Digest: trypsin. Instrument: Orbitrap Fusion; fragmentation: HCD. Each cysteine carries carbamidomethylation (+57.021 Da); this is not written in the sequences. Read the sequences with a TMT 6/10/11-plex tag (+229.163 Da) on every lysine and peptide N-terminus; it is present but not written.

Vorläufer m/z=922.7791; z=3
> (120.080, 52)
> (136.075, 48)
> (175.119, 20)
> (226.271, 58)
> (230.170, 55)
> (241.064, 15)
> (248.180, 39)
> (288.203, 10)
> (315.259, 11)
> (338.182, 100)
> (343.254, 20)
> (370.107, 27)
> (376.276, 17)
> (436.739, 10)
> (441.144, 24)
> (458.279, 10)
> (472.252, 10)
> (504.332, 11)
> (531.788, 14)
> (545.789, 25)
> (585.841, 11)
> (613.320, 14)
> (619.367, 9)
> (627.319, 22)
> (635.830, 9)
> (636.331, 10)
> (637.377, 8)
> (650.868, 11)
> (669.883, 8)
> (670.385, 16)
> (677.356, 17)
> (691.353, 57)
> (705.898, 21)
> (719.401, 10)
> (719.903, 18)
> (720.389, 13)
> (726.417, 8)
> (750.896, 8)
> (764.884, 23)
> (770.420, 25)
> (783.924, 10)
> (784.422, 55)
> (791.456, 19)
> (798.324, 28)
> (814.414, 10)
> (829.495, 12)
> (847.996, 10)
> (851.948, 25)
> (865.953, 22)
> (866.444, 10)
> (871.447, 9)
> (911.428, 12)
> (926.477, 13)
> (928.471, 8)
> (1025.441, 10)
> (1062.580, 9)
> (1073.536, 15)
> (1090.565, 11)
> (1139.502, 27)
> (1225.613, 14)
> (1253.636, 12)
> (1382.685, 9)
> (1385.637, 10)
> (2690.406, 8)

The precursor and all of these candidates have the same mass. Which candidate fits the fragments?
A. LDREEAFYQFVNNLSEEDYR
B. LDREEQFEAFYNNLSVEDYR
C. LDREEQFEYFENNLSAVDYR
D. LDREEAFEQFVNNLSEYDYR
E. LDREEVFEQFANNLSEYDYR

(A)

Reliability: 99%
Fragment ions: imm(F) = 120.08, imm(Y) = 136.08, y1 = 175.12, cleaved tag = 230.17, a1 = 315.26, y2 = 338.18, b1 = 343.25, b5^2 = 436.74, b2 = 458.28, b6^2 = 472.25, b7^2 = 545.79, b8^2 = 627.32, b9^2 = 691.35, b10^2 = 764.88, y6 = 798.32, b11^2 = 814.41, b12^2 = 871.45, y7 = 911.43, b6-17 = 926.48, b13^2 = 928.47, y8 = 1025.44, a7 = 1062.58, b7-17 = 1073.54, b7 = 1090.57, y9 = 1139.50, b8 = 1253.64, y11 = 1385.64